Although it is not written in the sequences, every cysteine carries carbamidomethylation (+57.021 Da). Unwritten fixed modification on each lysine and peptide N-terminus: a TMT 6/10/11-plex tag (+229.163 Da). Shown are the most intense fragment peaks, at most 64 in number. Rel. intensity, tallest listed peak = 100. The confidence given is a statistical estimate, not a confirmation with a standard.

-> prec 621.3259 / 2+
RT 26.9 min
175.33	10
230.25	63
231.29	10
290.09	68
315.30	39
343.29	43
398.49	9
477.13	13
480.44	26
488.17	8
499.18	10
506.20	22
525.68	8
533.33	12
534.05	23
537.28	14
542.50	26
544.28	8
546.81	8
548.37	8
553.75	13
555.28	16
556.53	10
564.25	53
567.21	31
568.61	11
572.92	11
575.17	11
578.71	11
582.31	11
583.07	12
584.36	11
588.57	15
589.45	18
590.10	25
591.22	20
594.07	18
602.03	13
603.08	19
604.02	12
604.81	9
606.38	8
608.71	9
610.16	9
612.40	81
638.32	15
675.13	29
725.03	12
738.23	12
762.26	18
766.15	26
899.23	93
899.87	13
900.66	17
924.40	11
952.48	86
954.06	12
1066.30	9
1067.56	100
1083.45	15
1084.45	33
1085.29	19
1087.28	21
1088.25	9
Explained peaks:
290.09	y2 +DR
675.13	y6
762.26	y7 +S
899.23	y8 +H
343.29	b1 +L
480.44	b2 +H
567.21	b3 +S
638.32	b4 +A
952.48	b7 +QGE
1067.56	b8 +D
315.30	a1
612.40	precursor-18^2
Interpretation: LHSAQGEDR
Match probability: 0.99
Other possibilities: nothing close
Modifications: only the fixed ones
Elemental formula: C48[13C]4H85N16[15N]O18
Intensity explained: 44%
Cleavages seen: 6 of 8
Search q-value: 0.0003
Protein match: Uncharacterized protein (PAPYR_8494, A0ABQ8UAJ0)
Position in protein: 332-340
Precursor neutral mass: 1240.637 Da
Order taken from the database: Q5-E7

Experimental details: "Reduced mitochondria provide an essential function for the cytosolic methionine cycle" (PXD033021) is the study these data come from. Sample source (organism): Paratrimastix pyriformis. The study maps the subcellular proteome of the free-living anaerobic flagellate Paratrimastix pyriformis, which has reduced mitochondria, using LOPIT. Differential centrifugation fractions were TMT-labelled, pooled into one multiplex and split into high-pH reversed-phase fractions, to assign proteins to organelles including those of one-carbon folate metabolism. Digestion: trypsin. Instrument used: Orbitrap Fusion. Fragmentation used: CID. Fragments were measured at unit resolution, so match them within 0.5 m/z.